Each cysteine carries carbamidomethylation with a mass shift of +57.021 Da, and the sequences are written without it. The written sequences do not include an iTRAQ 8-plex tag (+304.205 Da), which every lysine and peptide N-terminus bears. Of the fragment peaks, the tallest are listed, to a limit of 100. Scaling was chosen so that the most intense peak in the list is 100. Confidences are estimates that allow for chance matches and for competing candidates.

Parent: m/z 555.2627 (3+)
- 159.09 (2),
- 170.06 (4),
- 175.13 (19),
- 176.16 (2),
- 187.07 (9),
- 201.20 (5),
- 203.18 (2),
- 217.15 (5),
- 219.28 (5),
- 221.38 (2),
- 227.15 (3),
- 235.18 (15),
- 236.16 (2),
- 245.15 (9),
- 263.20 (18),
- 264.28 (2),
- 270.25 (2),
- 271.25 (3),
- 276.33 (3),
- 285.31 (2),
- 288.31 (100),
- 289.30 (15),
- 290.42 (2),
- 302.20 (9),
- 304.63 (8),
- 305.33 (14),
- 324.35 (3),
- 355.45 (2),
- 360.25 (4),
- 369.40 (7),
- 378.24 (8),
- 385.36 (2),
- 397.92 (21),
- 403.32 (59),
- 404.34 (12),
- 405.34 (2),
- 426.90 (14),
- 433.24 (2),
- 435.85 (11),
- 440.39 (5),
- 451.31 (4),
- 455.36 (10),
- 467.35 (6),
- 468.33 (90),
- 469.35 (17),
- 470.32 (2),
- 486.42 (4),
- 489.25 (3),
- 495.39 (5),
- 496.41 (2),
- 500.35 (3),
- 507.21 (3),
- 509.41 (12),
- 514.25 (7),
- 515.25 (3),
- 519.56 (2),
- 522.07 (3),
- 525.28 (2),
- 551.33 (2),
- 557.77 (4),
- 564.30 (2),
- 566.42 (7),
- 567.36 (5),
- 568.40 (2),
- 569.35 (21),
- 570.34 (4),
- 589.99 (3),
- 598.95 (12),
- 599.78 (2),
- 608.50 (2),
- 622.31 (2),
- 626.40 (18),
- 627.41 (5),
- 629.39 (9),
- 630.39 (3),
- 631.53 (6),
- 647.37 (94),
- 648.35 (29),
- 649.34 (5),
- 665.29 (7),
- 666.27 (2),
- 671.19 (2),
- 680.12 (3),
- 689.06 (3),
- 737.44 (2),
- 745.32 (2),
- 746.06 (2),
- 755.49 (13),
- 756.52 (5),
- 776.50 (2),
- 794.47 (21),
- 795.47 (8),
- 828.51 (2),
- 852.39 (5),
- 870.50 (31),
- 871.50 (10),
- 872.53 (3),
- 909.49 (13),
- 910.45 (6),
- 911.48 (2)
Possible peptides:
1) YTGEDFDEDLR | 99%
PTMs: only the fixed ones
Formula: C65[13C]7H106N17[15N]O27
Monoisotopic mass: 1662.7680 Da
Bonds covered: 9 of 10
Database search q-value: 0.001
Order taken from the database: D7-E8
Matched peaks: 175.13 is y1, 288.31 is y2, 403.32 is y3, 647.37 is y5, 794.47 is y6, 397.92 is y6^2, 909.49 is y7, 455.36 is y7^2, 598.95 is y10^2, 468.33 is b1, 569.35 is b2, 626.40 is b3, 755.49 is b4, 870.50 is b5, 435.85 is b5^2, 509.41 is b6^2, 270.25 is y2-H2O, 629.39 is y5-H2O, 426.90 is b5-H2O^2, 440.39 is a1, 404.34 is y3 iso1, 469.35 is b1 iso1, 570.34 is b2 iso1, 627.41 is b3 iso1, 648.35 is y5 iso1, 756.52 is b4 iso1, 795.47 is y6 iso1, 871.50 is b5 iso1, 910.45 is y7 iso1

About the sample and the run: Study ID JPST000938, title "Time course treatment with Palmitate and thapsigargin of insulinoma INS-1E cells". organism=Rattus rattus. The sample: material: INS-1E insulinoma cells; strain: INS-1E. Peptides were produced with trypsin as the protease. Spectra were acquired by CID fragmentation; the instrument was LTQ Orbitrap Velos. Fragment tolerance: 0.5 m/z.